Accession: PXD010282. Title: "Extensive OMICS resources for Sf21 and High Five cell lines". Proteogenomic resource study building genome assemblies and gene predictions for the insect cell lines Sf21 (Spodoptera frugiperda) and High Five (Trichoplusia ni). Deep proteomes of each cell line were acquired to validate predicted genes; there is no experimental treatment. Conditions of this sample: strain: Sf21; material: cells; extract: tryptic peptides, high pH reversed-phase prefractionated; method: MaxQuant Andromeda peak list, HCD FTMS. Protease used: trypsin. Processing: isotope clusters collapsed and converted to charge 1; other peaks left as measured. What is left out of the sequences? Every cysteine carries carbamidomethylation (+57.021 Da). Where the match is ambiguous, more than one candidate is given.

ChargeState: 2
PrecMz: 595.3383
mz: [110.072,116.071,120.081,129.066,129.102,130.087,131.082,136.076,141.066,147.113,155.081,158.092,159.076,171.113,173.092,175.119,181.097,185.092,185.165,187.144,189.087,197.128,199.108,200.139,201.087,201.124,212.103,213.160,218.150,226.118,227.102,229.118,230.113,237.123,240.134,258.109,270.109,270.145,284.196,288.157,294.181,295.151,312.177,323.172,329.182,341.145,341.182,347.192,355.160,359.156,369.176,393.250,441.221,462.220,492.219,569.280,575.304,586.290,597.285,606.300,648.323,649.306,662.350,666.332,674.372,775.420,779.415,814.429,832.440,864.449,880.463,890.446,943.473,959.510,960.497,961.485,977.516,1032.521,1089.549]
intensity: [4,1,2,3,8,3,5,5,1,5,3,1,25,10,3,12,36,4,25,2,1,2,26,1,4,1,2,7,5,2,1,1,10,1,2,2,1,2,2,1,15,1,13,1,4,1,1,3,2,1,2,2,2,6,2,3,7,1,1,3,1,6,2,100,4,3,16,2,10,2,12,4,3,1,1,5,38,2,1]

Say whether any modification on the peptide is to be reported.
No reportable modification.

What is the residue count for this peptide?
Residue count: 10.

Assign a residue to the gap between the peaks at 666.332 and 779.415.
The peaks are 113.083 apart, matching leucine or isoleucine (L/I) with residue mass 113.084.

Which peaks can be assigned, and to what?
175.119 = y1, 312.177 = y2, 441.221 = y3, 569.280 = y4, 666.332 = y5, 779.415 = y6, 880.463 = y7, 977.516 = y8, 213.160 = b2, 158.092 = y1-17, 295.151 = y2-17, 648.323 = y5-18, 649.306 = y5-17, 959.510 = y8-18, 960.497 = y8-17, 393.250 = b4-18, 185.165 = a2, 171.113 = internal-PT-28, 181.097 = internal-PT-18, 199.108 = internal-PT, 226.118 = internal-PQ, 230.113 = internal-QE-28, 258.109 = internal-QE, 355.160 = internal-PQE, 492.219 = internal-PQEH, 110.072 = imm. H

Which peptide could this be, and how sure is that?
VLPTIPQEHR
Chance of being right: 99%